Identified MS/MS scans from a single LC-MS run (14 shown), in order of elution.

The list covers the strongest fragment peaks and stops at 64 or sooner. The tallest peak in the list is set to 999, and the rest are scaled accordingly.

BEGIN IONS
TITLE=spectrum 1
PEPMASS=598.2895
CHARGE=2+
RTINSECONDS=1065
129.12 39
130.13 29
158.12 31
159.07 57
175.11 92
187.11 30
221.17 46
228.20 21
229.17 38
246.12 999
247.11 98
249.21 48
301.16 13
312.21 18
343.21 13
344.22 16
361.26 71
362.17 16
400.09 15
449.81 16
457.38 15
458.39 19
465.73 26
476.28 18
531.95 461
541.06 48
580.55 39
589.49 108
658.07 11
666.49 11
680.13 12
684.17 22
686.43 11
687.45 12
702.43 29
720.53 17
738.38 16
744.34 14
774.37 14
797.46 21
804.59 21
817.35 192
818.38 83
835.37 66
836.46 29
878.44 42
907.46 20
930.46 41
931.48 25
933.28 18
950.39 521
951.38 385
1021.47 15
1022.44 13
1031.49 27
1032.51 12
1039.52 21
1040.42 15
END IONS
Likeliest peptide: SASSGLGEFNAR (90%)
Formula: C49H78N16O19 | Precursor mass error: +1.3 ppm | Protein's organism: Homo sapiens | Neutral mass: 1194.564 Da
Fragment matches:
ion	m/z
y1-NH3	158.12
b2	159.07
y1	175.11
y2-NH3	229.17
y2 or b3	246.12
prec-H2O++	589.49
y9 or b10	950.39
b11	1021.47

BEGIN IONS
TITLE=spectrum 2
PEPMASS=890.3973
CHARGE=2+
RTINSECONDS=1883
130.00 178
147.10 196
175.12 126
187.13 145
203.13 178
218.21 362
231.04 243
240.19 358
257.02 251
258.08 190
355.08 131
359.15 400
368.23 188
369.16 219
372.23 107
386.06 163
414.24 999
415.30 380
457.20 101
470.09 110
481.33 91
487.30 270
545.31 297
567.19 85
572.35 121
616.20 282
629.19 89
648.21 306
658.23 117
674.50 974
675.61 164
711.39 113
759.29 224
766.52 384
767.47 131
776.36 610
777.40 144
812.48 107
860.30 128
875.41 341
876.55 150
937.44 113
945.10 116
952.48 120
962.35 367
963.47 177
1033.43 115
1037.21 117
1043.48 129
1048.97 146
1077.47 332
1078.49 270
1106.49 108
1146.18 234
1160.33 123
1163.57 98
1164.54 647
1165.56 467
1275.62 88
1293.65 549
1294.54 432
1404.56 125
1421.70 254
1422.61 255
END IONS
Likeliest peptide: TEQQESDSVQCMPVAK (90%)
Protein's organism: Homo sapiens | Neutral mass: 1778.780 Da
Fragment matches:
ion	m/z
y1-NH3	130.00
y1	147.10
a2	203.13
y2	218.21
b2	231.04
b3	359.15
y4	414.24
y4 M+1	415.30
b4-NH3	470.09
b4	487.30
y5	545.31
b5	616.20
y6	648.21
y13++	711.39
y7-NH3	759.29
y14-H2O++	766.52
y7	776.36
y7 M+1	777.40
y8	875.41
y8 M+1	876.55
y9	962.35
y9 M+1	963.47
y10	1077.47
y10 M+1	1078.49
y11	1164.54
y11 M+1	1165.56
y12	1293.65
y12 M+1	1294.54
y13-NH3	1404.56
y13	1421.70
y13 M+1	1422.61

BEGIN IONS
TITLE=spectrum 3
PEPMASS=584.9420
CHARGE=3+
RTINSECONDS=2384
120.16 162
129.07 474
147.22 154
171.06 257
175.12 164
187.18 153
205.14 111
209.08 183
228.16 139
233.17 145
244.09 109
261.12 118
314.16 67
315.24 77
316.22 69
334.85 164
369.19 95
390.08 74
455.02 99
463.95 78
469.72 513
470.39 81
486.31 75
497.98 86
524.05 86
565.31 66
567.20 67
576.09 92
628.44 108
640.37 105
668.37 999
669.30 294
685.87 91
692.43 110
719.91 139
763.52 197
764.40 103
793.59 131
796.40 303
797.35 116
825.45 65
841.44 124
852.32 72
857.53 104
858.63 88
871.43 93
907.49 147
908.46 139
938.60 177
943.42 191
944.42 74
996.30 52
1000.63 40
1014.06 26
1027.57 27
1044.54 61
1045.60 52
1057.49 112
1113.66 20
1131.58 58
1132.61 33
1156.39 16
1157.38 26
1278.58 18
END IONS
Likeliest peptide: AGVSGCFSTFQPTTGHR (90%)
Protein's organism: Homo sapiens | Neutral mass: 1751.804 Da
Fragment matches:
ion	m/z
immonium F	120.16
b2	129.07
y1	175.12
b3	228.16
b4	315.24
y6++	334.85
y3	369.19
y4 or b10-H2O++	470.39
y6	668.37
y6 M+1	669.30
y13++	719.91
y14++	763.52
y7	796.40
y7 M+1	797.35
y16++	841.44
y8	943.42
y8 M+1	944.42
y9-NH3	1027.57
y9	1044.54
y10	1131.58
y10 M+1	1132.61
y11	1278.58

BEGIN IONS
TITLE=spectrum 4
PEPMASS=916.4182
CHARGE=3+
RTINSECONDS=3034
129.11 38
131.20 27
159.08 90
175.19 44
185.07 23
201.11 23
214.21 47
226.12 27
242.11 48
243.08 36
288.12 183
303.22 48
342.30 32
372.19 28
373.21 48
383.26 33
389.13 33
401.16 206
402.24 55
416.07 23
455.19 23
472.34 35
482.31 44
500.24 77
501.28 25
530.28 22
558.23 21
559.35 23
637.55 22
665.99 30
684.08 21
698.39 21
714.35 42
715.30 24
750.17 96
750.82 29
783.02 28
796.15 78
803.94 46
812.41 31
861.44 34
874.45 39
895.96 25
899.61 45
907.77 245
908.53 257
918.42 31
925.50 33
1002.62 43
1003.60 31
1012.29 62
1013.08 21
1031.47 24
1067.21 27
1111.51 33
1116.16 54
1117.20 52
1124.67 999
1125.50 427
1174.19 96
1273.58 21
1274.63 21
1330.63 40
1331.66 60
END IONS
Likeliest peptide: SAELVPQGEDDSEYLERDAPAGDAGR (99%)
Formula: C113H175N33O47 | Precursor mass error: +0.3 ppm | Protein's organism: Homo sapiens | Neutral mass: 2746.233 Da
Fragment matches:
ion	m/z
b2	159.08
y1	175.19
y2-H2O	214.21
b3	288.12
y3	303.22
a4	373.21
b4-H2O	383.26
b4	401.16
b4 M+1	402.24
b5-H2O	482.31
b5	500.24
b5 M+1	501.28
y8	714.35
y8 M+1	715.30
y21+++	750.17
y15++	803.94
y16++	861.44
y21++	1124.67
y22++	1174.19
y25++	1330.63

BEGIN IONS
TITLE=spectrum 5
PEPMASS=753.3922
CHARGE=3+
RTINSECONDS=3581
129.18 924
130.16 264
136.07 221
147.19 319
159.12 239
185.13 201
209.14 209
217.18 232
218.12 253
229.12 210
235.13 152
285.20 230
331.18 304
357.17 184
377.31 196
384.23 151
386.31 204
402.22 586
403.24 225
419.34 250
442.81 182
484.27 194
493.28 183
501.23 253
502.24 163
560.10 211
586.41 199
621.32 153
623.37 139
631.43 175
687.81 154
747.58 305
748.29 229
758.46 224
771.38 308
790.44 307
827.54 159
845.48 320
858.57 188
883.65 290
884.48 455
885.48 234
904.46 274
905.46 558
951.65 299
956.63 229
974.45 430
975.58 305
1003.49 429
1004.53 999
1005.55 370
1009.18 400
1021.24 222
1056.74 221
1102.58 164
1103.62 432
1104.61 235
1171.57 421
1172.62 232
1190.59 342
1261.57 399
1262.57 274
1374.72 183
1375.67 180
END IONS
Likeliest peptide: KIDGQQTIIACIESHQFQAK (90%)
Protein's organism: Homo sapiens | Neutral mass: 2257.155 Da
Fragment matches:
ion	m/z
y1-H2O	129.18
y1	147.19
y2	218.12
b3	357.17
b7++ or a4	386.31
b8++	442.81
y4	493.28
b11++	586.41
y5	621.32
y11++	631.43
y12++	687.81
prec-H2O+++	747.58
y6	758.46
b7	771.38
y7	845.48
b16++	883.65
b8	884.48
b8 M+1	885.48
y17++	951.65
y8	974.45
y8 M+1	975.58
y18++	1009.18
b18++	1021.24
b19++ or y19-H2O++	1056.74
b11	1171.57
b11 M+1	1172.62
y10	1190.59
y11	1261.57
y11 M+1	1262.57
y12	1374.72
y12 M+1	1375.67

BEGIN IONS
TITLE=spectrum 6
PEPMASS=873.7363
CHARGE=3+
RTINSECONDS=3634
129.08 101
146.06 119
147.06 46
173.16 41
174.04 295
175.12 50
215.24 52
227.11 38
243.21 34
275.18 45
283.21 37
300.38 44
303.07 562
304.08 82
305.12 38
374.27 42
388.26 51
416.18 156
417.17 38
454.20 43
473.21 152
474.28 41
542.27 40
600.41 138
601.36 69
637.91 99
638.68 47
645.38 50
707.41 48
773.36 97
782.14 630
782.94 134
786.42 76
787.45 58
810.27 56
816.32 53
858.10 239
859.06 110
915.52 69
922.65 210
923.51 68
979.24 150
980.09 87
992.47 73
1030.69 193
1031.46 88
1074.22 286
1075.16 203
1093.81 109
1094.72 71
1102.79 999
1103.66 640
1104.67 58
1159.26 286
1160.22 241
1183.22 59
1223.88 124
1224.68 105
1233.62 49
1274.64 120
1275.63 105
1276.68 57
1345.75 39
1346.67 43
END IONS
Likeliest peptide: [+42.0106]-MELGSCLEGGREAAEEEGEPEVKK (90%)
Protein's organism: Homo sapiens | Neutral mass: 2618.187 Da
Fragment matches:
ion	m/z
y1-H2O	129.08
a1	146.06
b1	174.04
b2	303.07
y3	374.27
a3	388.26
b3	416.18
b3 M+1	417.17
b4	473.21
b4 M+1	474.28
b5-H2O	542.27
y5	600.41
y5 M+1	601.36
y22+++	773.36
y7	786.42
y16++	858.10
y8	915.52
y17++	922.65
y18++	979.24
y19++	1030.69
y20++	1074.22
y21++	1102.79
y22++	1159.26
y23++	1223.88

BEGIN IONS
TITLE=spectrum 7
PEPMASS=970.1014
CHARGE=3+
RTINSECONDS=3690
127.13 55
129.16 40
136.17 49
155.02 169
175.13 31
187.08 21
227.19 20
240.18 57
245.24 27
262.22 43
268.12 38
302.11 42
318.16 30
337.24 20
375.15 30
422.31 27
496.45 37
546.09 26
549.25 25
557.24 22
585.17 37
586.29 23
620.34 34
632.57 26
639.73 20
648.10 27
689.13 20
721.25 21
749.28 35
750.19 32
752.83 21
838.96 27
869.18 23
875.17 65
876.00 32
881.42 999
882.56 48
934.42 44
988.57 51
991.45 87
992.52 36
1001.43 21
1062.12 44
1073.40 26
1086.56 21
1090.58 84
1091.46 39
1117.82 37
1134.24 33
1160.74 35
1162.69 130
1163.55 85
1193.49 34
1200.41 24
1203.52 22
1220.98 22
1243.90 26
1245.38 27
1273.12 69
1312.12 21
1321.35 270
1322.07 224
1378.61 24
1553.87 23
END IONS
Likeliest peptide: GPIPGYGSGFSSGGMDYGMVGGKEAGTESR (99%)
Formula: C123H186N34O44S2 | Precursor mass error: +0.7 ppm | Protein's organism: Homo sapiens | Neutral mass: 2907.282 Da
Fragment matches:
ion	m/z
a2	127.13
immonium Y	136.17
b2	155.02
y1	175.13
a3	240.18
y2	262.22
b3	268.12
y7++	375.15
b5	422.31
y5	549.25
b6	585.17
y6	620.34
y7	749.28
y27+++	881.42
y9	934.42
y20++	988.57
y10	991.45
y10 M+1	992.52
y21++	1062.12
y11 or y22++	1090.58
y24++	1162.69
a14	1193.49
y25++	1243.90
y27++	1321.35

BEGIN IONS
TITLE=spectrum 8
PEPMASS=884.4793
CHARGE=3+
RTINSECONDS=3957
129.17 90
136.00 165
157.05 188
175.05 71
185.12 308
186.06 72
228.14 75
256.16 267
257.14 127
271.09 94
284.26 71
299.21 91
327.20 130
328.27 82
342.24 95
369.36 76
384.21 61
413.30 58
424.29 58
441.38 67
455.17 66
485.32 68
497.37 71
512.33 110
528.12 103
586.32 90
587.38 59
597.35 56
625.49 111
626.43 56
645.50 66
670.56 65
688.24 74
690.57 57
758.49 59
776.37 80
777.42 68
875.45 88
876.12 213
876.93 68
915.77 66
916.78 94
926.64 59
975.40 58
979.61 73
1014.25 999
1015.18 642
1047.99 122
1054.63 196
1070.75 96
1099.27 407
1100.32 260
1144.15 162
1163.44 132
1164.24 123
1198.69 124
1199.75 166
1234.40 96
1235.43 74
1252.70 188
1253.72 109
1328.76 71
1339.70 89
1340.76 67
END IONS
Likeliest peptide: ALAAQGLPVSCTAESPTPQALATGIRK (90%)
Protein's organism: Homo sapiens | Neutral mass: 2650.416 Da
Fragment matches:
ion	m/z
a2	157.05
b2	185.12
b3	256.16
a4	299.21
b4	327.20
b5	455.17
b6	512.33
a7	597.35
b7	625.49
b7 M+1	626.43
y6	645.50
y13++	670.56
y7	758.49
y20++	1014.25
y10	1054.63
y21++	1070.75
y22++	1099.27
y23++	1163.44
y24++	1198.69
y25++	1234.40
y12	1252.70
y12 M+1	1253.72
y13	1339.70
y13 M+1	1340.76

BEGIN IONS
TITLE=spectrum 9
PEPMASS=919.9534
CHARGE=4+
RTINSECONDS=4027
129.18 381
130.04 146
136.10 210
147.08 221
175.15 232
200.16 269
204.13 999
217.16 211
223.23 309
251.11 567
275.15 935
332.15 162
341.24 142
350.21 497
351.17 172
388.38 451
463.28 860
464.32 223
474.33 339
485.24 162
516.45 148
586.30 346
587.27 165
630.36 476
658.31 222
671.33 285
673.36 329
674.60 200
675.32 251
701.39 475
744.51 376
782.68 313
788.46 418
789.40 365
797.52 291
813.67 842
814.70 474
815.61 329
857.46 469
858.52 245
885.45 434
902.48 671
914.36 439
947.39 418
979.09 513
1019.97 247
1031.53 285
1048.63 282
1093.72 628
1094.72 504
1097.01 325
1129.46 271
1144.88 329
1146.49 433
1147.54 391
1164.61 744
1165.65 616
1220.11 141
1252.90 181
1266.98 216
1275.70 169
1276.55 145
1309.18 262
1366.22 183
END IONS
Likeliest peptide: HLVLPIALNKEGDEVGTGITDDNEDENSANQIAGK (99%)
Formula: C154H250N44O60 | Precursor mass error: -0.5 ppm | Protein's organism: Homo sapiens | Neutral mass: 3675.784 Da
Fragment matches:
ion	m/z
y1	147.08
y2	204.13
a2	223.23
b2	251.11
y3	275.15
b3-H2O	332.15
b3	350.21
b3 M+1	351.17
y4	388.38
b4	463.28
b4 M+1	464.32
y5 or y10++	516.45
y6	630.36
b6	673.36
y7	701.39
b7	744.51
y8	788.46
b8	857.46
b8 M+1	858.52
y9	902.48
b19++	979.09
y10	1031.53
y11-NH3	1129.46
b22++	1144.88
y11	1146.49
y11 M+1	1147.54
y12	1275.70
y12 M+1	1276.55

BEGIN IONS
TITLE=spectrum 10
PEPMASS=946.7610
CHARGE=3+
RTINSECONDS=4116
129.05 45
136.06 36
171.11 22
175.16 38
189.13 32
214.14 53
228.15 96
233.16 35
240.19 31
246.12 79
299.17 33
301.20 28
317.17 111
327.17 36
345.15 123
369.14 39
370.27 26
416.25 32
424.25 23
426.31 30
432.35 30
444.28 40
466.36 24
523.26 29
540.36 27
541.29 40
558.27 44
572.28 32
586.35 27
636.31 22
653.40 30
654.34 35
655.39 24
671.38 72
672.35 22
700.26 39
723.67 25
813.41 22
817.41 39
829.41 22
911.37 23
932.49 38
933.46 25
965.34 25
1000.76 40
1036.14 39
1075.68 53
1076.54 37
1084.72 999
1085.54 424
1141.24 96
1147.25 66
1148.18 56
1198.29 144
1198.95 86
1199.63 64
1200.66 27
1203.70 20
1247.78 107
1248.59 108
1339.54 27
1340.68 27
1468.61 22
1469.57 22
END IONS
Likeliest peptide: STGVVNIPAAECLDEYEDDEAGQKER (90%)
Protein's organism: Homo sapiens | Neutral mass: 2837.261 Da
Fragment matches:
ion	m/z
immonium Y	136.06
b2-H2O	171.11
y1	175.16
b2	189.13
b3-H2O	228.15
b3	246.12
a4	317.17
b4-H2O	327.17
b4	345.15
a5	416.25
b5-H2O	426.31
y3	432.35
b5	444.28
b6-H2O	540.36
b6-NH3	541.29
b6	558.27
b7-H2O	653.40
b7-NH3	654.34
y7	817.41
y8	932.49
y8 M+1	933.46
y18++	1036.14
y19++	1084.72
y20++	1141.24
y21++	1198.29
y22++	1247.78
y11	1339.54
y11 M+1	1340.68
y12	1468.61
y12 M+1	1469.57

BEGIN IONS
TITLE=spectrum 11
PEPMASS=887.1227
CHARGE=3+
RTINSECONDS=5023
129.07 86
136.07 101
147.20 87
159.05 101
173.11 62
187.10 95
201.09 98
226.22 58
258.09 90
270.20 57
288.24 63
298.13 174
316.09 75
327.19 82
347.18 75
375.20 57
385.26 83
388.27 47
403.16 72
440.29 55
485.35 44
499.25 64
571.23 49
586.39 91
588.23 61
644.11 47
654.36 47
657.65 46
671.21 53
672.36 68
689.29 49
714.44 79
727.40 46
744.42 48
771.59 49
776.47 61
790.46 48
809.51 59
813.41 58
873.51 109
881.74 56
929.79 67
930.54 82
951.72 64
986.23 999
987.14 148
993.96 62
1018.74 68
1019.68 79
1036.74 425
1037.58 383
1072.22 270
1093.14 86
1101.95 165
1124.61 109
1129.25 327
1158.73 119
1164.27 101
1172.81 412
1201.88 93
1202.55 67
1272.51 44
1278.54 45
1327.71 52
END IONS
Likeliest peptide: DSLSNATPCAVLRPSGAVVTLECVEK (90%)
Protein's organism: Homo sapiens | Neutral mass: 2658.346 Da
Fragment matches:
ion	m/z
y1-H2O	129.07
y1	147.20
y2-H2O	258.09
a3	288.24
b3-H2O	298.13
b3	316.09
y3	375.20
b4-H2O	385.26
b4	403.16
b5-H2O	499.25
b6-NH3	571.23
b6	588.23
b7-H2O	671.21
b7-NH3	672.36
b7	689.29
y14++	744.42
y19++	986.23
y9	1019.68
y20++	1036.74
y21++	1072.22
y22++	1129.25
y23++	1172.81

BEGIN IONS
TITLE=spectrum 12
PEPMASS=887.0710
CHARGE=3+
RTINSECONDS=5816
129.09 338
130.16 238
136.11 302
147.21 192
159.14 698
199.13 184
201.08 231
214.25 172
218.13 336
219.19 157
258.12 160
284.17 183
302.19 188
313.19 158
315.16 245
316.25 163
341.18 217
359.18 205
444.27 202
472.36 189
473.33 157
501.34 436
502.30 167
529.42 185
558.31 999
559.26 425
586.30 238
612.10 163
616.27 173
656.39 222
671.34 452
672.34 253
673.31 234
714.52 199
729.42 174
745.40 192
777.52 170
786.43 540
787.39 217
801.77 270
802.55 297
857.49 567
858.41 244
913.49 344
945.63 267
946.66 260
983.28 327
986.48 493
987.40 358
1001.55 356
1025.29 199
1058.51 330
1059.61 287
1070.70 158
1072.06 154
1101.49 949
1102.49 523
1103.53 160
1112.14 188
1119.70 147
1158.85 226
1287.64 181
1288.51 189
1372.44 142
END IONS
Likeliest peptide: MGIGLGSENAAGPCNWDEADIGPWAK (90%)
Protein's organism: Homo sapiens | Neutral mass: 2658.191 Da
Fragment matches:
ion	m/z
y1-H2O	129.09
y1	147.21
immonium W	159.14
y2-NH3	201.08
y2	218.13
b3-H2O	284.17
b3	302.19
b4-H2O	341.18
b4	359.18
a5	444.27
b5	472.36
y4	501.34
y4 M+1	502.30
b6	529.42
y5	558.31
y5 M+1	559.26
b7	616.27
y6	671.34
y6 M+1	672.34
b8	745.40
y7	786.43
y7 M+1	787.39
y14++	801.77
y8	857.49
y8 M+1	858.41
y9	986.48
y9 M+1	987.40
b11	1001.55
b12	1058.51
y10	1101.49
y10 M+1	1102.49
b23-H2O++	1119.70
y11	1287.64

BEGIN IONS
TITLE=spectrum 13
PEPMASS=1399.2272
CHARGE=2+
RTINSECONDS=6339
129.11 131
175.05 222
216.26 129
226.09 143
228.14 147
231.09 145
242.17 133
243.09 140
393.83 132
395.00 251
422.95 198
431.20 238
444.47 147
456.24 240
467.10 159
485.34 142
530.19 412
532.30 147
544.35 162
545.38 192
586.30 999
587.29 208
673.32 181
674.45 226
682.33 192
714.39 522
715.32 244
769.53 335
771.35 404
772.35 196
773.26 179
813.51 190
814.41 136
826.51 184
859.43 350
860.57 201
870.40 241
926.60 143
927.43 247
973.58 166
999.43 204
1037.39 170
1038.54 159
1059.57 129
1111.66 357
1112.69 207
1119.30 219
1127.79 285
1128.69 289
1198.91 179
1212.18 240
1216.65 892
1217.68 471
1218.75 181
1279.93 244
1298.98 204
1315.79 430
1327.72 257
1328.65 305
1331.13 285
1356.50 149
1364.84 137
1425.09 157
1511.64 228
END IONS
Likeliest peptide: VMELAPAGMPTQQQVPFLSVGGDIGVR (90%)
Formula: C123H201N33O37S2 | Precursor mass error: +3.4 ppm | Protein's organism: Homo sapiens | Neutral mass: 2796.440 Da
Fragment matches:
ion	m/z
y1	175.05
b2	231.09
y4	444.47
b5	544.35
y7	673.32
b8	769.53
y9	859.43
y9 M+1	860.57
y22++	1127.79
y12	1216.65
y12 M+1	1217.68
y13	1315.79

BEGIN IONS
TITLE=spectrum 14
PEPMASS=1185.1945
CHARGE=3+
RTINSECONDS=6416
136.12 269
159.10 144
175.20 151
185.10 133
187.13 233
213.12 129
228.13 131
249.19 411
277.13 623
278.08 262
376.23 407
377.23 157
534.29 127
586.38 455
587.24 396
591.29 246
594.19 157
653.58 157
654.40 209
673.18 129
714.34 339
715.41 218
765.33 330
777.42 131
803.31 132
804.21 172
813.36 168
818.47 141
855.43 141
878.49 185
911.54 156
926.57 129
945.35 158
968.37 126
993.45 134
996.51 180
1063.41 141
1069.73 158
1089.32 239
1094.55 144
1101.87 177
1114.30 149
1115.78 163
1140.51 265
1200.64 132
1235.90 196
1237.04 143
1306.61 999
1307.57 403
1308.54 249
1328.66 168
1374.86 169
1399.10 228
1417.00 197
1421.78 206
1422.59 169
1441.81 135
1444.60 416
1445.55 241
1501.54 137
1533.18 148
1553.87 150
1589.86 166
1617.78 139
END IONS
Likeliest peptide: IYVLGGYDGHTFLDSVECYDPDTDTWSEVTR (90%)
Protein's organism: Homo sapiens | Neutral mass: 3552.562 Da
Fragment matches:
ion	m/z
immonium Y	136.12
immonium W	159.10
y1	175.20
a2	249.19
b2	277.13
b3	376.23
y5	591.29
y6	777.42
y7	878.49
y8	993.45
y9	1094.55
b20-H2O++ or y19++	1115.78
y11	1306.61
y11 M+1	1307.57
y27++	1533.18
y28++	1589.86

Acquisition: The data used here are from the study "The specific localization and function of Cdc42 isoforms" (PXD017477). Sample from Homo sapiens. Conditions of this sample: strain: HEK; material: cell lysate; extract: GFP-Trap immunoprecipitation, on-bead trypsin/LysC digest; time: 2 days after transfection. For digestion, trypsin was used. Acquisition: HCD on Orbitrap Fusion. The fragment scans are low resolution (about ±0.5 m/z).